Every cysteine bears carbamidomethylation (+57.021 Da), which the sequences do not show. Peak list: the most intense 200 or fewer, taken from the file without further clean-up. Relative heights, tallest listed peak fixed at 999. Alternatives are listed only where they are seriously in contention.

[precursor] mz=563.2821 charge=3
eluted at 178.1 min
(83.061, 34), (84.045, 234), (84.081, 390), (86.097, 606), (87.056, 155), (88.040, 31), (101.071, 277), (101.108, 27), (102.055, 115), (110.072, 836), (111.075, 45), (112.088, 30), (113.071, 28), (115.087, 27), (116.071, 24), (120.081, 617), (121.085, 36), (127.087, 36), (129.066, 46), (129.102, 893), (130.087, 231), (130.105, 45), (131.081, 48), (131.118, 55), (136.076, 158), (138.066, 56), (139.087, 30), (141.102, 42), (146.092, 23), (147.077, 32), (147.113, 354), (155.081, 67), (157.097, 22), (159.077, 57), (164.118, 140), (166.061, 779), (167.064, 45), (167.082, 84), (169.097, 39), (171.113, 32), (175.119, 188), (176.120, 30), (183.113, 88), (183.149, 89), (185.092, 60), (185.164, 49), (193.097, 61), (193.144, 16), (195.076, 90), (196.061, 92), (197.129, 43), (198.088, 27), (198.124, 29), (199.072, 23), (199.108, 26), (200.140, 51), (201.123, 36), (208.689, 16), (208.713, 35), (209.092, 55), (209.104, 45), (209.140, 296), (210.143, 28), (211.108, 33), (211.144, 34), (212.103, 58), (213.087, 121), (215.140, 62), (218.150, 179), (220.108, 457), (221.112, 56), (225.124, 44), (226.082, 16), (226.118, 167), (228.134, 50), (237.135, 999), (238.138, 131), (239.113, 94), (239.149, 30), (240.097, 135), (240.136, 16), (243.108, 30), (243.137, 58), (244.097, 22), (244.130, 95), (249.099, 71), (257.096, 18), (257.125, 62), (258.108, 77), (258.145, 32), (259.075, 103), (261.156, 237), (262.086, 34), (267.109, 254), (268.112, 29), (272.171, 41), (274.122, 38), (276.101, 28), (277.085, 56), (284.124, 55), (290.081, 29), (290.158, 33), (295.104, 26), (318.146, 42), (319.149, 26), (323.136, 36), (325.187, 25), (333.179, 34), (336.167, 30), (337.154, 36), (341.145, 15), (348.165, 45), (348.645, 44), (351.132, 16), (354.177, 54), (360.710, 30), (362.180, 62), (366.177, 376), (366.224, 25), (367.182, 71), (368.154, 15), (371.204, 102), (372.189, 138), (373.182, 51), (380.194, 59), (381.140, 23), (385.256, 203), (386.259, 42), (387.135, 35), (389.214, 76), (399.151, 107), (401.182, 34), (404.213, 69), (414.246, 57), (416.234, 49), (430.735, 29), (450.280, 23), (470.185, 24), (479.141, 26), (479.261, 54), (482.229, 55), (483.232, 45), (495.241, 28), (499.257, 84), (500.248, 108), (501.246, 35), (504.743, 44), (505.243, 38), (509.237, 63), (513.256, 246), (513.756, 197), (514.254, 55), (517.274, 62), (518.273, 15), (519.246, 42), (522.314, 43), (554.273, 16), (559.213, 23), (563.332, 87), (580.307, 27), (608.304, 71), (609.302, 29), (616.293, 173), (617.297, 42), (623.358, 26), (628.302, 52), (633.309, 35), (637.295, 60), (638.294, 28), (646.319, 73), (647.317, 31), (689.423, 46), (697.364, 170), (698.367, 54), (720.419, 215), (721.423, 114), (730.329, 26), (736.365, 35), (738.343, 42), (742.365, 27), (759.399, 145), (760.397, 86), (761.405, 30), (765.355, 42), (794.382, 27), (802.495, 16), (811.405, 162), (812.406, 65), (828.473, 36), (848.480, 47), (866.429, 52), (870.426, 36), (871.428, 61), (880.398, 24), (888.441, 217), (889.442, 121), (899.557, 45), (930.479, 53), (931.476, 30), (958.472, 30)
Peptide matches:
1) GTVRPADNFNPDADAK (confidence 0.90)
Modified residues: none
Elemental formula: C71H110N22O26
Calculated monoisotopic mass: 1686.7962 Da
Precursor mass error: +16.8 ppm
Bonds covered: 12 of 15
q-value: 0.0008
Source protein: Annexin (ANXA6, A0ABI7Y8N5)
Residues: 422-437
Order taken from the database: G1-T2, P5-D7
Fragment ions: 84.081 -> imm(K-NH3), 87.056 -> imm(N), 88.040 -> imm(D), 101.108 -> imm(K), 112.088 -> imm(R-NH3), 120.081 -> imm(F), 121.085 -> imm(F) M+1, 129.102 -> y1-H2O, 130.087 -> y1-NH3, 130.105 -> y1-H2O M+1, 131.081 -> a2, 147.113 -> y1, 159.077 -> b2, 200.140 -> y2-H2O, 201.123 -> y2-NH3, 218.150 -> y2, 240.136 -> b3-H2O, 258.145 -> b3, 333.179 -> y3, 404.213 -> y4, 414.246 -> b4, 519.246 -> y5, 616.293 -> y6, 617.297 -> y6 M+1, 697.364 -> b7, 698.367 -> b7 M+1, 794.382 -> b8-NH3, 811.405 -> b8, 812.406 -> b8 M+1, 930.479 -> a9, 931.476 -> a9 M+1, 958.472 -> b9
Apparently also in the isolation window: VHELEQQNK, 2+, precursor 562.79. Ions: 237.135 -> b2, 261.156 -> y2, 366.177 -> b3, 389.214 -> y3, 479.261 -> b4, 517.274 -> y4, 608.304 -> b5, 646.319 -> y5, 736.365 -> b6, 759.399 -> y6, 888.441 -> y7

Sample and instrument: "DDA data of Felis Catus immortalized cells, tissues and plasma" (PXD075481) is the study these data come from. Derived from Felis catus. The sample: material: brain tissue; health: healthy. Proteins were proteolysed with trypsin. Measured on Q Exactive HF (HCD).